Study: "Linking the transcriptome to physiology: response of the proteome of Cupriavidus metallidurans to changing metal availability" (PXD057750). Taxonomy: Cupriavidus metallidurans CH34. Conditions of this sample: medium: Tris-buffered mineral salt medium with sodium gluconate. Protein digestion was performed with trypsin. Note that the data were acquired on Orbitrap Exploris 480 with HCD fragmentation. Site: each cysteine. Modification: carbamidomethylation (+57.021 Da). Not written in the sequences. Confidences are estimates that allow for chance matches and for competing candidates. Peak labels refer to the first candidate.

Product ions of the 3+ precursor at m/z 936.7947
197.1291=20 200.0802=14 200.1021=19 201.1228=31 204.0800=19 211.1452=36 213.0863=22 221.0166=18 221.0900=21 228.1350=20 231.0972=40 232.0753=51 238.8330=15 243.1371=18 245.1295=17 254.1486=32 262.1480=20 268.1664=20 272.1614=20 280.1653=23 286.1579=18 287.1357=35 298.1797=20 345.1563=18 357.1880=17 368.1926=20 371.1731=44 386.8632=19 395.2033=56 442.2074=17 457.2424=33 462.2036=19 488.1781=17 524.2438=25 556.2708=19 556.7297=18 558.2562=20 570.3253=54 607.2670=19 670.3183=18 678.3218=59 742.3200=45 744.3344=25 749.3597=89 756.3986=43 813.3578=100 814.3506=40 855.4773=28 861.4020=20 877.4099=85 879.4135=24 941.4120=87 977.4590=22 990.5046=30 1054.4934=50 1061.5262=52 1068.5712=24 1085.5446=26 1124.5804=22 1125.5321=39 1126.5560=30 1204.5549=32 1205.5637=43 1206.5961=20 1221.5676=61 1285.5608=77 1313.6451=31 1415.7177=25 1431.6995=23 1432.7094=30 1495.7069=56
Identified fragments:
395.2033 → y3+ +GYR
524.2438 → y4+ +E
742.3200 → y6+ +AM[Oxidation]
813.3578 → y7+ +A
941.4120 → y8+ +Q
1054.4934 → y9+ +L
1125.5321 → y10+ +A
1285.5608 → y11+ +C
1495.7069 → y13+ +PI
977.4590 → y17++
272.1614 → b3+ +ALS
570.3253 → b6+ +AQV
756.3986 → b7+ +W
855.4773 → b8+ +V
1085.5446 → b10+ +TE
678.3218 → y6-CH4SO+
749.3597 → y7-CH4SO+
877.4099 → y8-CH4SO+
462.2036 → y8-H2O++
990.5046 → y9-CH4SO+
1221.5676 → y11-CH4SO+
1431.6995 → y13-CH4SO+
254.1486 → b3-H2O+
287.1357 → int. SAQ
345.1563 → int. ICA
371.1731 → int. PIC
1432.7094 → y13-CH4SO+ M+1
Top candidate: ALSAQVWVTEIDPICALQAAM[Oxidation]EGYR
Est. probability: 99%
Monoisotopic mass: 2807.3622 Da | Precursor error: +0.0 ppm | Share of listed intensity explained: 54% | Protein's organism: Cupriavidus metallidurans | Order not fixed by the main ion series: A1-S3, A4-V6, T9-E10, I11-D12, P13-I14, A20-M21, G23-R25